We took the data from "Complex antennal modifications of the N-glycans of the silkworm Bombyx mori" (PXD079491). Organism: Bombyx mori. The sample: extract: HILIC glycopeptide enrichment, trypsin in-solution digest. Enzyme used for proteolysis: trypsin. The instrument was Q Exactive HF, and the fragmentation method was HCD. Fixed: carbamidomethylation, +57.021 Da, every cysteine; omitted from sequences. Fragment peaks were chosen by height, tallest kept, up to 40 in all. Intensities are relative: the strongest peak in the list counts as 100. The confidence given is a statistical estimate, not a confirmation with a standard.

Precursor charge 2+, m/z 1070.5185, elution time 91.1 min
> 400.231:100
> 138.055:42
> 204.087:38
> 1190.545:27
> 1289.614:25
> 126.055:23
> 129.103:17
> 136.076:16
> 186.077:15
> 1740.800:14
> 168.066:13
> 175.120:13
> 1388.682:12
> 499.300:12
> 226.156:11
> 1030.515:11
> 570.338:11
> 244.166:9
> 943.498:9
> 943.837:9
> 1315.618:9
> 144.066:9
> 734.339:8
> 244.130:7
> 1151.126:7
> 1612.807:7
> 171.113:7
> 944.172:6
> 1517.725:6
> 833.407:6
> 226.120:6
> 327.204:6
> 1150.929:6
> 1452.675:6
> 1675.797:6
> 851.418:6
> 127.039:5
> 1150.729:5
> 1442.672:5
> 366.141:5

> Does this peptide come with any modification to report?
No.

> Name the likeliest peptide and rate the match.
{"VTYTGTEVVCSNCVAVPQR": 0.99}

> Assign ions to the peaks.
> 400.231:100 [y3]
> 138.055:42 [unknown]
> 204.087:38 [unknown]
> 1190.545:27 [y10]
> 1289.614:25 [y11]
> 126.055:23 [unknown]
> 129.103:17 [unknown]
> 136.076:16 [immonium Y]
> 186.077:15 [unknown]
> 1740.800:14 [b16]
> 168.066:13 [unknown]
> 175.120:13 [y1]
> 1388.682:12 [y12]
> 499.300:12 [y4]
> 226.156:11 [unknown]
> 1030.515:11 [y9]
> 570.338:11 [y5]
> 244.166:9 [unknown]
> 943.498:9 [unknown]
> 943.837:9 [unknown]
> 1315.618:9 [unknown]
> 144.066:9 [unknown]
> 734.339:8 [b7-H2O]
> 244.130:7 [unknown]
> 1151.126:7 [unknown]
> 1612.807:7 [unknown]
> 171.113:7 [internal VA]
> 944.172:6 [unknown]
> 1517.725:6 [y13]
> 833.407:6 [b8-H2O]
> 226.120:6 [internal PQ]
> 327.204:6 [unknown]
> 1150.929:6 [unknown]
> 1452.675:6 [unknown]
> 1675.797:6 [y15]
> 851.418:6 [b8]
> 127.039:5 [unknown]
> 1150.729:5 [unknown]
> 1442.672:5 [unknown]
> 366.141:5 [unknown]

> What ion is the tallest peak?
The peak at m/z 400.231 is y3: the last 3 residues (PQR), charge 1+.

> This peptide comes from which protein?
Actin-binding LIM protein 2 (A0A8R2R4R4), residues 171 to 189 (other genes whose proteins hold it: 3).

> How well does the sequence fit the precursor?
Error in ppm: +6.3 (calculated m/z 1070.5117).